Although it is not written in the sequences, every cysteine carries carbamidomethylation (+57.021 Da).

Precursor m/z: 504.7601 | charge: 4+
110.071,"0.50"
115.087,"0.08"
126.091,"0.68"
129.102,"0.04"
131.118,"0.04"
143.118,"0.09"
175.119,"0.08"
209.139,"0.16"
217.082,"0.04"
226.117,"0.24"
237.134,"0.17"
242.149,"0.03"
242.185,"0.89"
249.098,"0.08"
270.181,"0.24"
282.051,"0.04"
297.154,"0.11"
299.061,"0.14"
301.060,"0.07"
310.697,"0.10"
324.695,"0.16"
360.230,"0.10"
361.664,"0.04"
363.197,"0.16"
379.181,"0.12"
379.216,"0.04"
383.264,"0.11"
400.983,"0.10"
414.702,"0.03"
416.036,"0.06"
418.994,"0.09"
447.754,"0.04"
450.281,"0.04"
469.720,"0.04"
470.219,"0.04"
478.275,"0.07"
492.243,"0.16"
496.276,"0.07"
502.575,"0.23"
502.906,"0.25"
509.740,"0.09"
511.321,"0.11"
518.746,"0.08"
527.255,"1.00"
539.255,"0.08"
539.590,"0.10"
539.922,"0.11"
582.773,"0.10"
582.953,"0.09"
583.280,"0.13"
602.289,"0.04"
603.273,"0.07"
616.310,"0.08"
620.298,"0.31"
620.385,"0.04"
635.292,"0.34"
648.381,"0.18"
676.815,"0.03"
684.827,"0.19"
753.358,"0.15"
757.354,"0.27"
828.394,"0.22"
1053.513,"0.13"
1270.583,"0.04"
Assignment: [Acetyl]-KVLQHVSEPQAHQESTR (98%)
Molecular formula: C85H138N28O29; Mass error: -3.5 ppm; Protein: Sperm acrosome-associated protein 9 (SPACA9, Q96E40); Stretches of unproven order: K1-V2, S7-E8, P9-Q10, S15-T16
Fragment matches: {"110.07": "immonium H", "143.12": "a1+", "175.12": "y1+", "209.14": "int HV-CO", "217.08": "int SE", "226.12": "int PQ", "237.13": "int HV", "242.15": "int LQ", "242.19": "a2+", "270.18": "b2+", "297.15": "int PQA", "324.70": "b5++", "363.20": "y3+", "379.18": "y6++", "383.26": "b3+", "414.70": "y7++", "469.72": "y8-H2O++", "470.22": "y8-NH3++", "478.28": "int VLQH", "492.24": "y4+", "502.58": "y13+++", "502.91": "y13+++ 13C", "511.32": "b4+", "518.75": "y9-NH3++", "527.26": "y9++", "582.77": "y10-H2O++", "582.95": "y15+++", "583.28": "y10-H2O++ 13C", "602.29": "y5-H2O+", "603.27": "y5-NH3+", "620.30": "y5+", "620.39": "a5+", "635.29": "y11++", "648.38": "b5+", "684.83": "y12++", "753.36": "y13++", "757.35": "y6+", "828.39": "y7+", "1053.51": "y9+"}

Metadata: Source organism: Homo sapiens. Protease for the digest: trypsin. How were the ions fragmented? By HCD.